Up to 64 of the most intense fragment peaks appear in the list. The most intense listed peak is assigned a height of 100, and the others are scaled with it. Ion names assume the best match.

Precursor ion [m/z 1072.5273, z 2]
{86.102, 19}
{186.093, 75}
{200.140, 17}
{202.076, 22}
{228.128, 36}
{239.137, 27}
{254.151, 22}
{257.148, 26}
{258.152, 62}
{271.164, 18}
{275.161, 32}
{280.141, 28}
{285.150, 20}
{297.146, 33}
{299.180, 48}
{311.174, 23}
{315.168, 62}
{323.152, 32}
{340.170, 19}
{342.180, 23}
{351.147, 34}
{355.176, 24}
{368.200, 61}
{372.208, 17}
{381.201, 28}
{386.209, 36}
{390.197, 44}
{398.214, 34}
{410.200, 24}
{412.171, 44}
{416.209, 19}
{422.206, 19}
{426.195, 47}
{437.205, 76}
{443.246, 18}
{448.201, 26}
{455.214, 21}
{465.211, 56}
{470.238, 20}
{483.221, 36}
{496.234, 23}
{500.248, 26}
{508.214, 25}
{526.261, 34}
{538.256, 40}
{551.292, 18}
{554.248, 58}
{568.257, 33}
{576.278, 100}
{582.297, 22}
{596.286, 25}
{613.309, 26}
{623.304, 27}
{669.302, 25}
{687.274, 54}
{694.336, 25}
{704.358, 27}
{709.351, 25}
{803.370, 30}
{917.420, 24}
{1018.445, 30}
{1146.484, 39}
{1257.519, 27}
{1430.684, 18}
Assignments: y2 = 275.161 | y3 = 390.197 | y5 = 576.278 | y7 = 803.370 | y8 = 917.420 | y9 = 1018.445 | y14 = 1430.684 | b2 = 186.093 | b3 = 299.180 | b4 = 386.209 | b5 = 500.248 | b6 = 613.309 | y2-NH3 = 258.152 | y6-NH3 = 687.274 | b4-H2O = 368.200 | b5-NH3 = 483.221 | b6-NH3 = 596.286 | GVQ internal = 285.150 | NIS internal = 315.168 | NVQ internal = 342.180 | SNLT internal = 416.209
First choice: ANISNLTGVQGATNVQGEDQK, 99%
Modified residues: none | Matched intensity: 40% | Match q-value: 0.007 | Protein: fructose-bisphosphatase (VNO77_20478, A0AAN9LT89) | Protein positions: 112-132

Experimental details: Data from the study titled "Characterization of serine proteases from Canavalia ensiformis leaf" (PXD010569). The biological source of the sample is Canavalia ensiformis. Recorded for this sample: run type: fraction series; material: leaf; extract: water extract, benzamidine-sepharose affinity eluate (serine protease enriched); fraction: gel band 8. Enzyme used for proteolysis: trypsin. Spectra from Q-Tof micro.